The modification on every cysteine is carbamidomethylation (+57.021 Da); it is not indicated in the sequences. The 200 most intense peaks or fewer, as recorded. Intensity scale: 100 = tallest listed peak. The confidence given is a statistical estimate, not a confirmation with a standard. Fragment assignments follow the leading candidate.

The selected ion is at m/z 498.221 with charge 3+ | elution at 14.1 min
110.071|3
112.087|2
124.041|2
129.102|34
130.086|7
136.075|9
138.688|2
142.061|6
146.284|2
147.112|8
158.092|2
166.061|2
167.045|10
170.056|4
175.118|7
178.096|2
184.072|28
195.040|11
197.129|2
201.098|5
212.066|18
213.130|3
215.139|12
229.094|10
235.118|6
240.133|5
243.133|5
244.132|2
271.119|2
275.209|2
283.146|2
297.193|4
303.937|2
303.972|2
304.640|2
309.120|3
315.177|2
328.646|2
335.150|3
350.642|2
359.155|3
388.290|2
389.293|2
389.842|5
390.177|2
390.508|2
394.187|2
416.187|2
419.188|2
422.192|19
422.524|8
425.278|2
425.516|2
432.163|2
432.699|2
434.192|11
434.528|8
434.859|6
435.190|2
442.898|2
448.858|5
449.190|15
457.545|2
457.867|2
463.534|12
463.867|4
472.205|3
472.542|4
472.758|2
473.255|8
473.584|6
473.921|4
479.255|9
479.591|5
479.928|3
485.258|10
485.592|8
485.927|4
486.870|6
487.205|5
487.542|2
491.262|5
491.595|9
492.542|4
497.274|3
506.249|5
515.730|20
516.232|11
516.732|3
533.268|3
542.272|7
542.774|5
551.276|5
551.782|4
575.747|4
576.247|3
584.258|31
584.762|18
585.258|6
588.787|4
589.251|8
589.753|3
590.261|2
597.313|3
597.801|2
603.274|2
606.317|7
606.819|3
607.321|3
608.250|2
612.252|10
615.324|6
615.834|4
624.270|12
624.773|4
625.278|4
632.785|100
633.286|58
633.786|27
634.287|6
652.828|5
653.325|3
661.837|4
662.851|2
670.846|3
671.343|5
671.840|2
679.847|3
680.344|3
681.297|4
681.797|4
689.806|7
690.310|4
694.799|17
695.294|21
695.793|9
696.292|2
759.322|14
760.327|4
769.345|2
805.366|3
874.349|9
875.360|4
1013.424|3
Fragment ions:
y9^2 632.785
y9^2 13C 633.286
y8^2 584.258
y9^2 13C2 633.786
y7^2 515.730
y9^3 422.192
b2-17 212.066
y8^2 13C 584.762
y3 449.190
y5 759.322
y9-17^2 624.270
y7^2 13C 516.232
y4 612.252
b2 229.094
imm. Y 136.075
y6 874.349
y9^3 13C 422.524
y10^2 689.806
y1 175.118
internal PH 235.118
y8^2 13C2 585.258
y9^2 13C3 634.287
internal PHRD 506.249
y8^3 389.842
a2 201.098
parent-17^3 492.542
y10^2 13C 690.310
y9-17^2 13C 624.773
y10-17^2 13C 681.797
y10-17^2 681.297
y8-17^2 575.747
y5 13C 760.327
y9-17^2 13C2 625.278
y6 13C 875.360
y8-17^2 13C 576.247
imm. H 110.071
y2 335.150
y7-17 1013.424
y7^2 13C2 516.732
b3-17 309.120
b6-17^2 359.155
imm. R-17 112.087
y3-17 432.163
y1-17 158.092
y8^3 13C2 390.508
y8^3 13C 390.177
Sequence: NNPHRDFYNCR
Conf.: confident, 99%
PTMs: only the fixed ones; Chemical formula: C62H89N23O19S; Calculated mass: 1491.6426 Da; Matched intensity: 51%; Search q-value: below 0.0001; Source protein: AMP deaminase 1 (Ampd1, Q3V1D3); Location: 286-296; Neutral mass: 1491.641 Da

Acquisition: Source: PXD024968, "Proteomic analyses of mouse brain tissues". The biological source of the sample is Mus musculus. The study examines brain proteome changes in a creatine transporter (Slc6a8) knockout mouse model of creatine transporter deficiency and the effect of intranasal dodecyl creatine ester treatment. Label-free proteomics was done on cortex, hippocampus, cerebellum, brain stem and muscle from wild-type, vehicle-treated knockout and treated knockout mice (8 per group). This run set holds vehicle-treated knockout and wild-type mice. The proteins were cleaved with trypsin. Instrument: Q Exactive HF (fragmentation by HCD).